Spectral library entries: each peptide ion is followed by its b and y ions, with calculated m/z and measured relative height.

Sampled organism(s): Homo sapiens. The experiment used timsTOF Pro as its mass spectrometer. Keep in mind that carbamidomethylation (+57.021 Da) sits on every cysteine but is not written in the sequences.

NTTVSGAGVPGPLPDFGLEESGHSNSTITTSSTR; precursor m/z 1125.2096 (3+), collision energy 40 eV
503.25; 66 "b(5)"
688.33; 40 "b(8)"
787.39; 52 "b(9)"
1005.97; 54 "y(19)^2"
1112.01; 52 "y(21)^2"
1217.08; 66 "y(23)^2"
1294.12; 100 "y(25)^2"
1343.65; 40 "y(26)^2"
1372.16; 65 "y(27)^2"
1407.68; 50 "y(28)^2"

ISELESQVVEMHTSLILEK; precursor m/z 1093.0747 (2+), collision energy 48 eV
389.24; 36 "y(3)"
572.29; 80 "b(5)"
659.32; 73 "b(6)"
702.44; 72 "y(6)"
787.38; 33 "b(7)"
803.49; 57 "y(7)"
886.45; 47 "b(8)"
940.55; 100 "y(8)"
985.52; 50 "b(9)"
1200.63; 55 "y(10)"
1299.70; 59 "y(11)"
1382.66; 20 "b(12)"
1398.77; 40 "y(12)"
1613.86; 37 "y(14)"

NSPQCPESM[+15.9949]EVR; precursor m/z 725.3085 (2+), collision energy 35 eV
274.19; 83 "y(2)"
299.14; 65 "b(3)"
427.19; 42 "b(4)"
863.39; 100 "y(7)"
1023.42; 62 "y(8)"
1151.48; 42 "y(9)"
1248.53; 16 "y(10)"

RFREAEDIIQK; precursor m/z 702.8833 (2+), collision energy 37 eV
275.17; 85 "y(2)"
388.26; 100 "y(3)"
501.34; 74 "y(4)"
816.45; 57 "y(7)"
904.43; 36 "b(7)"
1017.51; 70 "b(8)"
1101.59; 53 "y(9)"
1130.60; 78 "b(9)"

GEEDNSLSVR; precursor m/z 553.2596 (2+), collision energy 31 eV
274.19; 43 "y(2)"
361.22; 45 "y(3)"
474.30; 31 "y(4)"
561.34; 58 "y(5)"
632.22; 91 "b(6)"
675.38; 100 "y(6)"
790.41; 50 "y(7)"
919.45; 5 "y(8)"